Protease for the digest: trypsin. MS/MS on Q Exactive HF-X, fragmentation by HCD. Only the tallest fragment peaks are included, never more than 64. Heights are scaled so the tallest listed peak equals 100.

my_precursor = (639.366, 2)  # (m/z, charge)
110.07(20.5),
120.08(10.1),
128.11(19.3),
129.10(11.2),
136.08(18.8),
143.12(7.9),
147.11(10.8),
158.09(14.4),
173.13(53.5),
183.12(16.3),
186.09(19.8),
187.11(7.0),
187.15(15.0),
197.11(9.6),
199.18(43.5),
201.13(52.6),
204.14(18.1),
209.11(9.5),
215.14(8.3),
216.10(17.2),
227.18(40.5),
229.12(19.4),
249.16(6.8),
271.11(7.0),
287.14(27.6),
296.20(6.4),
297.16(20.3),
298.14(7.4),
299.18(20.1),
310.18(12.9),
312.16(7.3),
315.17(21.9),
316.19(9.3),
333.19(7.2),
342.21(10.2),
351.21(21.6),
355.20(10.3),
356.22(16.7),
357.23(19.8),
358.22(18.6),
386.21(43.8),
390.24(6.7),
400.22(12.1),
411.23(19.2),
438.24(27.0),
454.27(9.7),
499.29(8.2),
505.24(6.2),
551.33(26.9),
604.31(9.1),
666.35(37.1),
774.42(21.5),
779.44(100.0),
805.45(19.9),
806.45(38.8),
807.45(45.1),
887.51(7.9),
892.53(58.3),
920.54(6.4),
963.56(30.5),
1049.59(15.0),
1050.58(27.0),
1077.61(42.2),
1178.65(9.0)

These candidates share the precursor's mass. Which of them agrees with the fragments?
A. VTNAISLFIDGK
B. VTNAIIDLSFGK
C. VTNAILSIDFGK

Choose B, VTNAIIDLSFGK. Matched b and y fragment ions: 11 for A, 15 for B and 13 for C.

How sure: very strong, 99%
Ion assignments: 120.08: imm. F; 129.10: y1-18; 147.11: y1; 158.09: int NA-28; 173.13: a2; 183.12: b2-18; 186.09: int NA; 187.11: y2-17; 201.13: b2; 204.14: y2; 216.10: int TN; 229.12: int ID; 287.14: int TNA; 297.16: b3-18; 298.14: b3-17; 299.18: int NAI; 315.17: b3; 342.21: int IID; 351.21: y3; 386.21: b4; 400.22: int TNAI; 438.24: y4; 499.29: b5; 551.33: y5; 666.35: y6; 779.44: y7; 892.53: y8; 963.56: y9; 1077.61: y10; 1178.65: y11
Likely co-fragmented peptide: LLYIGIVGDTGR [z=2] - 227.18: b2; 333.19: y3; 390.24: b3; 505.24: y5; 604.31: y6; 774.42: y8; 887.51: y9